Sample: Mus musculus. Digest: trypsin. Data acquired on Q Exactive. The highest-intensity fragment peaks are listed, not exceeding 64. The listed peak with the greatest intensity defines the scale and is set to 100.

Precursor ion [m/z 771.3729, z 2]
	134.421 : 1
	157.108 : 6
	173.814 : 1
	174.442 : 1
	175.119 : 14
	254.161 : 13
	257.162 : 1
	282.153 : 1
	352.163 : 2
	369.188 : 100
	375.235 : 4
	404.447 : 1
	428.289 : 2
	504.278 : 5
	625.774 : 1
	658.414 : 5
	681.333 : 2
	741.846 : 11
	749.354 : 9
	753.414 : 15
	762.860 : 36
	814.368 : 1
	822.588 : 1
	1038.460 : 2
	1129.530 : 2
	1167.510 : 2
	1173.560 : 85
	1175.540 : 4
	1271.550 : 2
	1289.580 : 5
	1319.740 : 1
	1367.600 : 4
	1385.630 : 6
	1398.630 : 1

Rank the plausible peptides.
RPDPNTPMEETVR, 99%

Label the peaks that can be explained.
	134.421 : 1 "unknown"
	157.108 : 6 "y1-H2O"
	173.814 : 1 "unknown"
	174.442 : 1 "unknown"
	175.119 : 14 "y1"
	254.161 : 13 "b2"
	257.162 : 1 "y2-NH3"
	282.153 : 1 "unknown"
	352.163 : 2 "b3-NH3"
	369.188 : 100 "b3"
	375.235 : 4 "y3"
	404.447 : 1 "unknown"
	428.289 : 2 "unknown"
	504.278 : 5 "y4"
	625.774 : 1 "b11-H2O++"
	658.414 : 5 "unknown"
	681.333 : 2 "b6"
	741.846 : 11 "unknown"
	749.354 : 9 "unknown"
	753.414 : 15 "unknown"
	762.860 : 36 "prec-NH3++"
	814.368 : 1 "unknown"
	822.588 : 1 "unknown"
	1038.460 : 2 "b9"
	1129.530 : 2 "unknown"
	1167.510 : 2 "b10"
	1173.560 : 85 "y10"
	1175.540 : 4 "unknown"
	1271.550 : 2 "y11-NH3"
	1289.580 : 5 "unknown"
	1319.740 : 1 "unknown"
	1367.600 : 4 "unknown"
	1385.630 : 6 "y12"
	1398.630 : 1 "unknown"

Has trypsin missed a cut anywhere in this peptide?
It has none.

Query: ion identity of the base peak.
That's b3 at m/z 369.188, in other words the first 3 residues (RPD), charge 1+.